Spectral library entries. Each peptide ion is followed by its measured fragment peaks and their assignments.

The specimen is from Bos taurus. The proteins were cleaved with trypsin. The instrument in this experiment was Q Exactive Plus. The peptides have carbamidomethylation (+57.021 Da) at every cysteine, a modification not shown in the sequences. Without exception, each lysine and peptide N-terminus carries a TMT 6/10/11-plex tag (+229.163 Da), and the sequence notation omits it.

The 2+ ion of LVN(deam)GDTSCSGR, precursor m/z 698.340
110.071 19
112.087 12 immonium R-NH3
115.086 8
133.043 12 immonium C(cam)
136.076 5
138.143 5
157.891 5
158.092 19 y1-NH3
173.150 5
175.119 37 y1
175.657 5
176.160 7
186.153 8
188.159 8
221.082 5
222.278 4
229.168 5
230.170 100 tag ion
232.139 7 y2
235.670 5
248.179 29
290.146 7
302.145 8 y3-NH3
315.259 17 a1
319.172 6 y3
343.255 40 b1
345.195 6
414.327 6 a2
442.321 25 b2
447.315 6
460.221 23
460.327 8
478.166 5
487.312 6
516.173 6
557.350 36 b3
646.624 6
667.280 37 y6
701.685 5
729.393 15 b5
732.135 6
754.662 5
839.330 64 y8
889.373 6
936.369 5
936.571 6
937.338 6 y9-NH3
954.353 28 y9
955.338 6
1053.431 15 y10
1203.541 6 b10-H2O
1238.560 9
1239.562 11
Match confidence: secure, 99%

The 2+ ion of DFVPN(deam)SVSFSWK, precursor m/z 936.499
100.097 4
101.071 5
102.055 3
110.071 15
115.087 3
120.081 17 immonium F
136.075 23
138.055 8
159.092 16 immonium W
166.086 4
168.065 4
169.097 4 int SV-H2O
171.113 4
173.128 4
173.149 8
175.119 7
175.157 4
176.159 6
185.092 3 int PN(deam)-CO
186.075 2
186.153 6
187.108 4 int SV
188.160 8
197.128 3 int VP
199.107 3
204.086 4
212.102 3
213.087 5 int PN(deam)
217.099 3
219.149 4
227.102 4
229.167 4
230.170 99 tag ion
248.180 27
273.212 11
282.107 2 int PN(deam)S-H2O
290.081 3
300.119 5 int PN(deam)S
309.988 2
317.202 3 a1
329.234 3
344.195 3 int FVP
345.155 4
345.196 78 b1
359.210 4
375.275 3
376.275 48 y1
381.178 4
397.245 2
399.184 3 int VPN(deam)S
463.264 4
464.270 41 a2
473.328 13
486.214 3
489.362 7
491.261 6
492.265 100 b2
543.334 6
562.354 22 y2
563.338 37 a3
573.328 3 b3-H2O
590.329 5
591.333 77 b3
628.883 6
641.340 7 y9 2+
649.383 20 y3
657.447 3
687.360 4
729.417 3
796.449 10 y4
800.436 5
803.413 29 b5
827.470 3
831.479 3
835.990 4
858.475 3
883.486 19 y5
884.517 3
885.509 3
890.451 4 b6
900.495 4
905.001 5
905.493 10
927.033 3
927.497 5 prec-H2O 2+
930.135 3
982.554 5 y6
989.528 4
1039.091 3
1051.600 4
1069.586 45 y7
1184.604 13 y8
1263.664 7 y9-H2O
1280.664 3
1281.667 45 y9
1380.759 3
1527.794 4 y11
1713.844 3
1714.844 10
1716.859 5
Match confidence: secure, 99%

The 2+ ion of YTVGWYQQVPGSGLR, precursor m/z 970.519
101.071 6 immonium Q
110.072 10
112.087 5 immonium R-NH3
115.087 4
120.081 5
121.029 9
132.987 4
133.043 5
136.076 21 immonium Y
138.055 37
144.066 5
155.081 7 int PG
159.091 9 immonium W
167.034 5
168.066 8
173.128 6 int TV-CO
173.150 6
175.119 32 y1
176.159 5
186.075 6
186.153 5
188.160 12
197.045 5
201.123 5 int TV
204.086 10
227.103 6
229.166 6
230.170 100 tag ion
248.181 25
253.795 4
257.123 4 int QQ
258.145 5 int TVG
270.145 5
274.092 6
299.134 8 int PGSG
316.190 5
317.201 6
328.114 4
342.131 8
345.229 5 y3
350.986 3
363.723 5
365.238 18 a1
376.277 17
384.225 8
393.232 35 b1
429.247 6
432.254 5 y4
438.466 5
450.252 5
472.257 5 y5-NH3
473.327 6
476.276 6 b2-H2O
494.280 24 b2
526.298 8
544.327 6
565.356 9 a3
569.304 20 y6-NH3
570.981 4
586.330 30 y6
593.348 17 b3
650.372 22 b4
744.451 7
799.441 5
808.456 12 a5
813.466 8 y8
831.469 9
836.447 15 b5
941.515 5 y9
961.500 9 prec-H2O 2+
999.507 9 b6
1104.572 8 y10
1255.624 14 b8
1290.645 6 y11
1347.673 16 y12
1354.683 7 b9
1446.762 11 y13
1547.779 13 y14
1710.821 6
1782.890 16
1783.869 7
1785.896 11
Match confidence: secure, 99%

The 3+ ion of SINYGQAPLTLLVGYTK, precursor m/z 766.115
101.071 7 immonium Q
110.072 11
112.087 3
115.086 2
119.049 2
120.081 19
133.043 3
136.076 40 immonium Y
141.102 3 int AP-CO
157.097 3 int VG
159.091 13
169.097 4 int AP
169.133 4
173.092 3
173.128 3
175.119 2
175.155 3
176.160 3
183.149 21 int PL-CO
185.091 3
185.165 4
186.087 7 int GQ
186.153 3
187.143 6 int LT-CO
189.651 2
197.127 3 int LT-H2O
201.122 3
211.144 14 int PL
213.087 3
215.139 11 int LT
229.168 3
230.170 46 tag ion
238.079 2
248.181 18
268.164 4
281.346 2
282.177 3
284.195 2
294.181 79 int PLT-H2O
312.191 25 int PLT
317.203 4 b1
349.148 3 int YGQ
354.199 3
365.217 10
374.196 2
375.273 3
376.275 40 y1
382.709 8
391.223 4
407.265 4
425.274 3 int PLTL
430.284 5 b2
437.730 2
438.224 4
446.739 10
473.327 22
477.322 30 y2
482.257 29
489.357 3
512.850 4
516.563 2
530.784 5
538.350 2
543.332 4
544.329 21 b3
545.325 3
622.377 2 y3-H2O
629.350 5
636.374 2
637.844 5
640.386 22 y3
647.375 2
679.392 6 y4-H2O
685.389 3
696.401 3
697.407 78 y4
707.389 13 b4
729.412 3
744.440 4
755.430 2
764.410 13 b5
781.431 5
782.420 3
796.477 31 y5
864.473 8 a6
892.308 3
892.470 43 b6
909.559 11 y6
935.509 8 a7
946.484 4 b7-NH3
962.498 6
963.508 100 b7
1123.676 2
1173.634 5 b9
1256.688 8 b10-H2O
1257.670 5 b10-NH3
1274.692 4 b10
1336.678 2
1392.318 2
2046.768 3
Match confidence: secure, 99%